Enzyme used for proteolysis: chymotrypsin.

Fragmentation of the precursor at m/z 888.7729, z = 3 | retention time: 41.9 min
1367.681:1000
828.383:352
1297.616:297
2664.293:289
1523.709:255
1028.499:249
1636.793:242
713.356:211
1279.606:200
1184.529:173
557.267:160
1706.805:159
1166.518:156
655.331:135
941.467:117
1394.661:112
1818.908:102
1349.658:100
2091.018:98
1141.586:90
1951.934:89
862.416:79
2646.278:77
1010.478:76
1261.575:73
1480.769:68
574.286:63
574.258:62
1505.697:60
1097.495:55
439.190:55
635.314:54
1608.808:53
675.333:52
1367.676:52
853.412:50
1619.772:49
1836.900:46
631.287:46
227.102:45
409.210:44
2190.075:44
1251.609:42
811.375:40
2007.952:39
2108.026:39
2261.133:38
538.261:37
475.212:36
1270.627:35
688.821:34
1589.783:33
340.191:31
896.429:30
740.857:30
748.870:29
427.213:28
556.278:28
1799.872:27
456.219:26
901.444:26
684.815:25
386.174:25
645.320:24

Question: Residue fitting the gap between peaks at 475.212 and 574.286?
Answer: The match is valine (V): gap 99.074, residue mass 99.068.

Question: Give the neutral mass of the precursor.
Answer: 2663.297 Da, the result of (m/z minus 1.00728) times 3.

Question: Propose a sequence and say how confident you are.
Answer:
1) GGSTTAVANHNSSLPEISLDGVTNSVH, 99%

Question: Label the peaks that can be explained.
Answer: 456.219 y4, 557.267 y5, 713.356 y7, 828.383 y8, 941.467 y9, 1028.499 y10, 1141.586 y11, 1270.627 y12, 1367.681 y13, 1480.769 y14, 2091.018 y20, 2190.075 y21, 2261.133 y22, 475.212 b6, 574.286 b7, 645.320 b8, 896.429 b10, 1097.495 b12, 1184.529 b13, 1297.616 b14, 1394.661 b15, 1523.709 b16, 1636.793 b17, 862.416 b18++, 1836.900 b19, 1951.934 b20, 2108.026 b22, 439.190 y4-NH3, 1349.658 y13-H2O, 675.333 y13-H2O++, 556.278 b7-H2O, 1166.518 b13-H2O, 1279.606 b14-H2O, 1505.697 b16-H2O, 1619.772 b17-NH3, 1706.805 b18-NH3, 853.412 b18-H2O++, 1818.908 b19-H2O, 1608.808 a17, 2664.293 parent, 227.102 internal PE, 655.331 internal PEISLD

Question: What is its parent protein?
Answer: Serine/threonine-protein phosphatase BSU1 (BSU1, Q9LR78), residues 51 to 77; the same sequence is also encoded elsewhere (other genes: 2).

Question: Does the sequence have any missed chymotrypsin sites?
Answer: The peptide has 1, after L19.